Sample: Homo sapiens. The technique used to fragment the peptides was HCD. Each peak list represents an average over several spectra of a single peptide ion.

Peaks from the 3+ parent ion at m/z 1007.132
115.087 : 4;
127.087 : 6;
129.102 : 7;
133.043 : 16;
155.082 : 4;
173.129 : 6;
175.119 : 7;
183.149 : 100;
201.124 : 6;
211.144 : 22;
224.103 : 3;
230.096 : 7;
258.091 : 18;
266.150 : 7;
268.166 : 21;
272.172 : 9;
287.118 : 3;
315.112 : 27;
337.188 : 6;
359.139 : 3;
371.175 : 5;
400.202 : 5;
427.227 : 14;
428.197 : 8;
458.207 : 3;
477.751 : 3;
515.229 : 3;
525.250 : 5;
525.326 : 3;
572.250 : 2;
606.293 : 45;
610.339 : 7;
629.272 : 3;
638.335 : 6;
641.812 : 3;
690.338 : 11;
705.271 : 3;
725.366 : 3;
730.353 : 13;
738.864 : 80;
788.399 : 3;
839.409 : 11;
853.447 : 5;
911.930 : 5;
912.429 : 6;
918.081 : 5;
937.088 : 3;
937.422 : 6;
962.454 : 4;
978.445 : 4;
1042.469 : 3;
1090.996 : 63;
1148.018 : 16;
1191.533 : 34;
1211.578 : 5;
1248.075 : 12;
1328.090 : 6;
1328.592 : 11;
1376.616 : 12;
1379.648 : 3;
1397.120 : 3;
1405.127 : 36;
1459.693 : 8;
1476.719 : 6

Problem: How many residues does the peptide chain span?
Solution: Peptide length = 27 residues.

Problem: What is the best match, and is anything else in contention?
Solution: PIGPC(cam)LSNPC(cam)TSC(cam)VPPAPC(cam)TPC(cam)APRPR
Probability: 99%

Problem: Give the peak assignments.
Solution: [(175.119, "y1"), (272.172, "y2"), (525.326, "y4"), (853.447, "y7"), (427.227, "y7^2"), (477.751, "y8^2"), (1211.578, "y10"), (606.293, "y10^2"), (641.812, "y11^2"), (690.338, "y12^2"), (1476.719, "y13"), (738.864, "y13^2"), (788.399, "y14^2"), (911.930, "y16^2"), (962.454, "y17^2"), (1042.469, "y18^2"), (1090.996, "y19^2"), (1148.018, "y20^2"), (1191.533, "y21^2"), (1248.075, "y22^2"), (1328.090, "y23^2"), (1376.616, "y24^2"), (918.081, "y24^3"), (1405.127, "y25^2"), (937.088, "y25^3"), (211.144, "b2"), (268.166, "b3"), (525.250, "b5"), (638.335, "b6"), (725.366, "b7"), (839.409, "b8"), (1459.693, "y13-NH3"), (730.353, "y13-NH3^2"), (183.149, "a2"), (610.339, "a6"), (127.087, "GP-CO internal"), (155.082, "GP internal"), (173.129, "LS-CO internal"), (201.124, "LS internal"), (230.096, "PC(cam)-CO internal"), (258.091, "PC(cam) internal"), (266.150, "PPA internal"), (315.112, "GPC(cam) internal"), (359.139, "PC(cam)T internal"), (371.175, "PC(cam)L internal"), (428.197, "IGPC(cam) internal"), (458.207, "PC(cam)LS internal"), (572.250, "PC(cam)LSN internal"), (705.271, "PC(cam)TSC(cam)V internal"), (133.043, "imm. C(cam)"), (912.429, "y16^2 13C"), (937.422, "y25^3 13C"), (1328.592, "y23^2 13C")]